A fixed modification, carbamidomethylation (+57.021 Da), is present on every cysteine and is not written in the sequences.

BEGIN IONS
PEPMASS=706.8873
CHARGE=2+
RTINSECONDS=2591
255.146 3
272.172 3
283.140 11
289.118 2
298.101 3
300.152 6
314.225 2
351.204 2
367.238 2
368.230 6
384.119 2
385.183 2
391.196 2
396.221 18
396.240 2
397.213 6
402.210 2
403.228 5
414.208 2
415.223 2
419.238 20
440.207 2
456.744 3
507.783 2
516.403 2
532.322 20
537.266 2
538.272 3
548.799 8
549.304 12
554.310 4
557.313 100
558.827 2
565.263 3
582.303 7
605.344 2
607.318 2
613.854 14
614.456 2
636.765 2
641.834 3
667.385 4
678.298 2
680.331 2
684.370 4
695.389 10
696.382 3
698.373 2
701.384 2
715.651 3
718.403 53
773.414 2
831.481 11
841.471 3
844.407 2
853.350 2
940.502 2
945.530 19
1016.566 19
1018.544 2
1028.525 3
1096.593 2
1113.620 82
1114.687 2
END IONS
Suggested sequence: GEIPANLWLFPR (85%); GEIPANLWIFPR (15%)
Mass alone cannot separate the I and L versions.
Modified residues: none | Molecular formula: C68H101N17O16 | Theoretical neutral mass: 1411.7612 Da | Mass error: -0.8 ppm | Bonds covered: 9 of 11 | Measured neutral mass: 1411.760 Da
Matched peaks (best match):
272.172: y2
419.238: y3
532.322: y4
718.403: y5
831.481: y6
945.530: y7
1016.566: y8
1113.620: y9
557.313: y9++
613.854: y10++
300.152: b3
255.146: y2-NH3
402.210: y3-NH3
701.384: y5-NH3
1096.593: y9-NH3
548.799: y9-NH3++
605.344: y10-NH3++
565.263: b6-NH3
698.373: p-NH3++
283.140: internal PAN
396.221: internal IPAN
582.303: internal PANLW
695.389: internal PANLWL

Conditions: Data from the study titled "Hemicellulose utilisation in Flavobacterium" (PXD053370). Sampled organism(s): Flavobacterium sp. F52. Conditions of this sample: strain: DSM2064 (UW101); material: whole cells; medium: minimal A medium with xyloglucan. Digestion protease: trypsin. Mass spectrometer: Orbitrap Fusion.